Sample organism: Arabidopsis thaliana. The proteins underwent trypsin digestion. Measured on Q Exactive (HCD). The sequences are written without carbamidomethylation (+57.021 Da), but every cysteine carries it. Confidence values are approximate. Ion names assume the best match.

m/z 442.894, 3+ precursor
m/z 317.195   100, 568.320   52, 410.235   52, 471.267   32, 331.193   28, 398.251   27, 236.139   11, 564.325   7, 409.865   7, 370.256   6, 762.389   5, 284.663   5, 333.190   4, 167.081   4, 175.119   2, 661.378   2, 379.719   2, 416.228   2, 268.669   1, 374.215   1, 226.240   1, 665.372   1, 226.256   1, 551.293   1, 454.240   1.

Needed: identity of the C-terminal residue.
Arginine, R.

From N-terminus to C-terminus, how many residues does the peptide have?
Residues: 12.

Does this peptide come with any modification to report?
Yes. Modification list: phosphorylation on S6.

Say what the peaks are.
y1 (175.12), y3 (374.22), y4 (471.27), y4^2+ (236.14), y5 (568.32), y5^2+ (284.66), y6 (665.37), y6^2+ (333.19), b4 (398.25), y4-NH3 (454.24), y5-NH3 (551.29), y8-H3PO4^2+ (416.23), b6-H3PO4 (564.33), b7-H3PO4 (661.38), b7-H3PO4^2+ (331.19), b8-H3PO4^2+ (379.72), a4 (370.26), parent-H3PO4^3+ (410.24)

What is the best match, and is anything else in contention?
RAGLPS(+79.97)PPPAQR (confidence 0.99)

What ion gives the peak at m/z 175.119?
What appears at m/z 175.119 is y1, namely the last residue (R), charge 1+.

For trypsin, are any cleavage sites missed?
Yes: after R1 (1 in all).